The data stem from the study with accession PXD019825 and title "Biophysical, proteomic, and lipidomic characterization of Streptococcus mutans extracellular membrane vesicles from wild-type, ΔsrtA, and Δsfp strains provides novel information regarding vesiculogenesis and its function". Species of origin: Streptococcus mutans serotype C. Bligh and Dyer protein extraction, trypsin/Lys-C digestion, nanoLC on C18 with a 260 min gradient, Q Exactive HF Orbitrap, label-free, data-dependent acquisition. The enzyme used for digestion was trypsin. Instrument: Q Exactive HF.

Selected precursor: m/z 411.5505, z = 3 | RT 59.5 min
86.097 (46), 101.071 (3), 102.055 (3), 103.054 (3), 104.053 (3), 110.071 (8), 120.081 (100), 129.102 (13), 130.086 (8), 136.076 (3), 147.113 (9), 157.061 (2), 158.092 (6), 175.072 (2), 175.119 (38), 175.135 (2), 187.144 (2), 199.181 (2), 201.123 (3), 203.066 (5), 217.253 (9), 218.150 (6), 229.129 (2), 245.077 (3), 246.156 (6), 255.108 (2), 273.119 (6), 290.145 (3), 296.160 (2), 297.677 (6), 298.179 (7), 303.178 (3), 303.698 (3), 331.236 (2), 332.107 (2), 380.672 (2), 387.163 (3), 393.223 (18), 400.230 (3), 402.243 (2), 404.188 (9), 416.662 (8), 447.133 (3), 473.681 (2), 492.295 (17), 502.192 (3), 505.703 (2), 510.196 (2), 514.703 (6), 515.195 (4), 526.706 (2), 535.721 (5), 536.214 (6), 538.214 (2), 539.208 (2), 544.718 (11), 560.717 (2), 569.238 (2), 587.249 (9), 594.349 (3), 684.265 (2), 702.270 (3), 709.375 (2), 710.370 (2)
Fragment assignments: 147.113 [y1 +K]; 218.150 [y2 +A]; 331.236 [y3 +L]; 203.066 [b2 +SD]; 332.107 [b3 +E]; 447.133 [b4 +D]; 129.102 [y1-H2O]; 130.086 [y1-NH3]; 201.123 [y2-NH3]; 175.072 [a2]; 86.097 [imm(L/I)]; 101.071 [imm(Q)]; 102.055 [imm(E)]
Proposed peptides:
#1 SDEDIQTILAK | 99%
Modified residues: none; Molecular formula: C52H89N13O21; Explained intensity: 23%; Backbone bonds with an ion: 6 of 10; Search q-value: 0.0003; Protein's organism: Streptococcus mutans